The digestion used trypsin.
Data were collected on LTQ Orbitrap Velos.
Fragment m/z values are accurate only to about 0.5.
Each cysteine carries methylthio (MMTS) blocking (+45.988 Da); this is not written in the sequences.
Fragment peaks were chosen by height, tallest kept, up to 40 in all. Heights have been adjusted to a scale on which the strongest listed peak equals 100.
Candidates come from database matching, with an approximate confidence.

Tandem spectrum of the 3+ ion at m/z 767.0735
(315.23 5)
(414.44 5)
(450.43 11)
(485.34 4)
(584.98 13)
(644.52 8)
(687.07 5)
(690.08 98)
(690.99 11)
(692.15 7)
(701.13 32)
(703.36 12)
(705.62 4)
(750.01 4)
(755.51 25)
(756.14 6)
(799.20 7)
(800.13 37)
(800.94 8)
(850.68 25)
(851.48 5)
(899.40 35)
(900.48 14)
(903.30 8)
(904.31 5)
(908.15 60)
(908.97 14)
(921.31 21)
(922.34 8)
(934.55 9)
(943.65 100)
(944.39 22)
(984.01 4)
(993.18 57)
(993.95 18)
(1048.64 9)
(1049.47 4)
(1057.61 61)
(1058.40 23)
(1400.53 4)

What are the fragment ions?
703.36: y7
899.40: y9
450.43: y9++
584.98: y11++
690.08: y13++
800.13: y15++
850.68: y16++
908.15: y17++
943.65: y18++
993.18: y19++
1057.61: y20++
705.62: y20+++
315.23: b3
485.34: b5
921.31: b9
644.52: b12++
1400.53: b13
799.20: b15++
934.55: y18-H2O++
984.01: y19-H2O++
1048.64: y20-H2O++
903.30: b9-H2O
701.13: b13++ or b7
900.48: y9 13C
922.34: b9 13C

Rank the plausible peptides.
GQEVADTGYPIRIPVGAETLGR
ID confidence: 0.99
Close rivals: nothing close

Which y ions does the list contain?
y7, y9, y11, y13, y15, y16, y17, y18, y19 and y20.

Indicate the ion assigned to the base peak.
At m/z 943.65: y18++, corresponding to the last 18 residues (ADTGYPIRIPVGAETLGR), charge 2+.